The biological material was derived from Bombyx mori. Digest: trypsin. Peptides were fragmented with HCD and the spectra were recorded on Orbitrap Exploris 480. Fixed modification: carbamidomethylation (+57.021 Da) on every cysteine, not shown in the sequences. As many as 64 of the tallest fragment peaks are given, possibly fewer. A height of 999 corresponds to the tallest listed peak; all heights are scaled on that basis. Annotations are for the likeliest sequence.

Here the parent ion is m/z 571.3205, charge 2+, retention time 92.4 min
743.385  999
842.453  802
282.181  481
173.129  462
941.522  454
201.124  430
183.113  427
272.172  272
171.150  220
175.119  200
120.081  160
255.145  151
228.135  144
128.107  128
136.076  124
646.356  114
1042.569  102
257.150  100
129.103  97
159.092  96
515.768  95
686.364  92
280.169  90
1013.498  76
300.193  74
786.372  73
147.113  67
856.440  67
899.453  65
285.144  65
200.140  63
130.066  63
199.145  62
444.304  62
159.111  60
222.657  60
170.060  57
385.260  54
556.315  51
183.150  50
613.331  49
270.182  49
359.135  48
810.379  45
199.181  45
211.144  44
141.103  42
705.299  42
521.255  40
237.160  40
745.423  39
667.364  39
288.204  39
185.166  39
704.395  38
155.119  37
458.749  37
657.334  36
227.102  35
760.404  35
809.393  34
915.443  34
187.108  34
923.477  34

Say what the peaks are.
mz,ion
175.119,y1 +R
272.172,y2 +P
385.260,y3 +I
686.364,y5 +DW
743.385,y6 +G
842.453,y7 +V
941.522,y8 +V
1042.569,y9 +T
201.124,b2 +VT
300.193,b3 +V
255.145,y2-NH3
183.113,b2-H2O
282.181,b3-H2O
173.129,a2
171.150,int VV-CO
183.150,int IP-CO
199.145,int VV
211.144,int IP
359.135,int GDW
159.092,W immonium

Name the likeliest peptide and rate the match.
VTVVGDWIPR - 0.99